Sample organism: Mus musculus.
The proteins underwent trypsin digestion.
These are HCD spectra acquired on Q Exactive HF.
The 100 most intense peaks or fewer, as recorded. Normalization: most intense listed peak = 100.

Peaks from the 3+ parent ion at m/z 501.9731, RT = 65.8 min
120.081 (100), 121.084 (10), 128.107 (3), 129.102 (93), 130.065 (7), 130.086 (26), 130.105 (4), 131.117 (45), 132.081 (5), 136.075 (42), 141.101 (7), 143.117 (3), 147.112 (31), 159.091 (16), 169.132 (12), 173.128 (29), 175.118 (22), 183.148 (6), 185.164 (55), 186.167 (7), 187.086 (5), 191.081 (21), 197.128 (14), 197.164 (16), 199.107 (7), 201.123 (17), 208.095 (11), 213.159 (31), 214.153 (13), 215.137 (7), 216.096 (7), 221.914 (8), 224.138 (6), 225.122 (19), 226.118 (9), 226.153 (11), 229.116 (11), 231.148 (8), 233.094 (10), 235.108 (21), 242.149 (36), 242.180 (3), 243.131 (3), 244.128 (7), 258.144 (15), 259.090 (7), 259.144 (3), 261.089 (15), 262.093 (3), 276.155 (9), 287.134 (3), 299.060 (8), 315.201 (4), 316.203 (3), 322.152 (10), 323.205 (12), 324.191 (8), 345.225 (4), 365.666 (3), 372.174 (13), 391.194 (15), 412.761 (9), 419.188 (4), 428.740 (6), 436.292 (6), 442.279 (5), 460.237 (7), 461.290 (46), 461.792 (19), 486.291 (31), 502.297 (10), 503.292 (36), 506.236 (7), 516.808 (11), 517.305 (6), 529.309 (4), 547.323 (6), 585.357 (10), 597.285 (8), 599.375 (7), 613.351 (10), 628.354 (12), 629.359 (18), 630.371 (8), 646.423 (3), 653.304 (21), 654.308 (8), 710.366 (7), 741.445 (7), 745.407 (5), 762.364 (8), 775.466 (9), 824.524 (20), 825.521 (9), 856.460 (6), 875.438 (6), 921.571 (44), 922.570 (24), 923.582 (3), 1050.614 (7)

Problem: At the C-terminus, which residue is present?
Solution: Lysine, i.e. K.

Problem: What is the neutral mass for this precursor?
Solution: Multiplying (m/z − 1.00728) by 3 gives a neutral mass of 1502.897 Da.

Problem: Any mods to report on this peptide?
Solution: No modifications to list.

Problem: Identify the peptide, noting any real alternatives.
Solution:
#1 LQLVEPPKLPLEK (0.99)

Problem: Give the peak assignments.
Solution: y1-H2O = 129.102, y1-NH3 = 130.086, y1-H2O isotope = 130.105, y1 = 147.112, a2 = 214.153, b2-H2O = 224.138, b2-NH3 = 225.122, b2 = 242.149, y2-H2O = 258.144, y2 = 276.155, PPK internal = 323.205, y7 2+ = 412.761, b4-H2O = 436.292, y8 2+ = 461.290, y8 2+ isotope = 461.792, y4 = 486.291, y9-H2O 2+ = 516.808, y9-H2O 2+ isotope = 517.305, y5 = 599.375, PPKLPL internal = 646.423, y7 = 824.524, y7 isotope = 825.521, y8 = 921.571, y8 isotope = 922.570, y9 = 1050.614

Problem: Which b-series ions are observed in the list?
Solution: b2.

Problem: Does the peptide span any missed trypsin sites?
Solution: 1 (after K8).

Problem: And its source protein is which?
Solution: Forkhead box protein R1 (Foxr1, Q3UTB7), residues 26 to 38.

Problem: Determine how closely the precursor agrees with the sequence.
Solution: The expected m/z is 501.9763, making the error -6.5 ppm.